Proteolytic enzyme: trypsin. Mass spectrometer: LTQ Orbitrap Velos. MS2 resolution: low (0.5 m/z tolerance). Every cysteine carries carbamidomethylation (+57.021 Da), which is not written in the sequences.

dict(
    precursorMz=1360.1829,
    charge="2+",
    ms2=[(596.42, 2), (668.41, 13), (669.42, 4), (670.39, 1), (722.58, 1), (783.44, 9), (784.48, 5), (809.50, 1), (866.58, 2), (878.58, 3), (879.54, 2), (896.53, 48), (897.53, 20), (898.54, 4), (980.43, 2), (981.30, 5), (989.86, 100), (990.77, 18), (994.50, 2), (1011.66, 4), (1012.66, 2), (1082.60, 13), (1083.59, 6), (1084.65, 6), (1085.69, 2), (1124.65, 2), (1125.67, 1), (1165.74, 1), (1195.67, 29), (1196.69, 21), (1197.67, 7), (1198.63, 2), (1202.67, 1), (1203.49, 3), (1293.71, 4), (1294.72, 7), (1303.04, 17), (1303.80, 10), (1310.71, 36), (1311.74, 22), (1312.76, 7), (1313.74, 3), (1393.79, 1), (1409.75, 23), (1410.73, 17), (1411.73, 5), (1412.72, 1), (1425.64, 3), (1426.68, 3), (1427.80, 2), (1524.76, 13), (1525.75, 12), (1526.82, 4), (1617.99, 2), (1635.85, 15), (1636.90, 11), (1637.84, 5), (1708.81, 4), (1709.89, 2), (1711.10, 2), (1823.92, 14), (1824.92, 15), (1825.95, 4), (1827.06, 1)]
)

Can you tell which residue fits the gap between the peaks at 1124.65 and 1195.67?
Measured gap 71.02 versus residue mass 71.04: a match to alanine (A).

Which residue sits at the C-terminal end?
Arginine (R).

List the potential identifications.
DAEVIVDWRPLDDALDSSSILYAR (confidence 0.99)

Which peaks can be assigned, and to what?
989.86: y17^2
896.53: y8
1310.71: y12
1195.67: y11
1409.75: b12
1311.74: y12 iso1
1196.69: y11 iso1
897.53: y8 iso1
1303.04: y23^2
1410.73: b12 iso1
1635.85: y15
1824.92: b16 iso1
1823.92: b16
1524.76: b13
1525.75: b13 iso1
1636.90: y15 iso1
1294.72: b11
1011.66: y9
1708.81: b15
1425.64: y13
878.58: y8-18
1426.68: y13 iso1
1709.89: b15 iso1
1124.65: y10
1012.66: y9 iso1
1125.67: y10 iso1
809.50: y7